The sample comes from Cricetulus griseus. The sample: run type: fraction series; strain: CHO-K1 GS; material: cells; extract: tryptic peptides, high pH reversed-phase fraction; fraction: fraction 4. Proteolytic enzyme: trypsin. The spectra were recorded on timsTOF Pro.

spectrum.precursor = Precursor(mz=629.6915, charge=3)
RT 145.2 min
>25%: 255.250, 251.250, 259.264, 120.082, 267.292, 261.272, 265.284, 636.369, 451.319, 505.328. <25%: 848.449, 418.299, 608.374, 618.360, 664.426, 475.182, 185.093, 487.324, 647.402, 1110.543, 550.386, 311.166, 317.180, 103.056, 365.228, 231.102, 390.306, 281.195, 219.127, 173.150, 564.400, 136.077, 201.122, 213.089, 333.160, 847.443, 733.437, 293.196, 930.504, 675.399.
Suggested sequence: [+304.2071]-ISMPDFDLNVK[+304.2071], probability 99%
Intensity explained: 34%
Bonds covered: 8 of 10
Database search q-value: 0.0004
Neutral mass: 1886.053 Da
Fragment assignments: 120.082 = Imm-F, 390.306 = a1, 418.299 = b1, 451.319 = y1, 475.182 = internal PDFD, 487.324 = b2-H2O, 505.328 = b2, 550.386 = y2, 608.374 = a3, 618.360 = b3-H2O, 636.369 = b3, 647.402 = y3-NH3, 664.426 = y3, 848.449 = b5, 1110.543 = b7